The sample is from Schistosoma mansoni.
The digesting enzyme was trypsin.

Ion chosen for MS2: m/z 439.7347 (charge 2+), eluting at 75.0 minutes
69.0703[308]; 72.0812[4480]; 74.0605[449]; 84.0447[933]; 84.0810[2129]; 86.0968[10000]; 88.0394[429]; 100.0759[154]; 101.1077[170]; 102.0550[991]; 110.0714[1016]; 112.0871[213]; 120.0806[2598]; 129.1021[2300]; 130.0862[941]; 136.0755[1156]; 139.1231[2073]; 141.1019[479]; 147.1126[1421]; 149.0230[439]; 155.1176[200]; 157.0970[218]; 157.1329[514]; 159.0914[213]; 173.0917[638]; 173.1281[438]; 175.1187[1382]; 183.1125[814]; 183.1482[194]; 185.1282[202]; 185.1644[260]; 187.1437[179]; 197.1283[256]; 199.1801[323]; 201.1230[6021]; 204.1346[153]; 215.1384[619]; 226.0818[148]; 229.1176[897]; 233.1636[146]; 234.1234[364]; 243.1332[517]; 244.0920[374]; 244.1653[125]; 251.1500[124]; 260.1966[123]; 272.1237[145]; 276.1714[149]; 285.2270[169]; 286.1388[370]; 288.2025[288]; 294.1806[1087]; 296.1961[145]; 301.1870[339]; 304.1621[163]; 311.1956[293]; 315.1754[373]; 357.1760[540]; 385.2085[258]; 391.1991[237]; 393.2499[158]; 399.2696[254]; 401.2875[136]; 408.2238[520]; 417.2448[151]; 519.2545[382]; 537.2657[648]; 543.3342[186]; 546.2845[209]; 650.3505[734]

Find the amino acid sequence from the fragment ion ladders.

The precursor, m/z 439.7347 with charge state 2+, has neutral mass 877.455 Da.

From a start of water plus a proton (19.018), the y ions read from the C-terminal end:
y1 147.1126: +128.0948 = K
y2 294.1806: +147.0680 = F
y3 408.2238: +114.0432 = N
y4 537.2657: +129.0419 = E
y5 650.3505: +113.0848 = L/I
Last y ion to whole peptide (MH+): 228.11 = a gap consistent with D + L/I, or E + V, or M + P

Combined: (228.11 Da)LENFK. These steps give only the mass of each gap. Each L may be isoleucine.

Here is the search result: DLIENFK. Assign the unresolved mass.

228.11 = DL (calculated 228.111)
The whole peptide comes to 877.455 Da, against 877.455 measured.

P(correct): 0.98
Explained peaks:
- 147.11: y1 +K
- 294.18: y2 +F
- 408.22: y3 +N
- 537.27: y4 +E
- 650.35: y5 +I
- 229.12: b2 +DL
- 129.10: y1-18
- 130.09: y1-17
- 276.17: y2-18
- 391.20: y3-17
- 519.25: y4-18
- 88.04: a1
- 201.12: a2
- 215.14: internal-IE-28
- 226.08: internal-EN-18
- 243.13: internal-IE
- 244.09: internal-EN
- 357.18: internal-IEN
- 84.04: imm(E-18)
- 84.08: imm(K-17)
- 86.10: imm(L/I)
- 101.11: imm(K)
- 102.06: imm(E)
- 120.08: imm(F)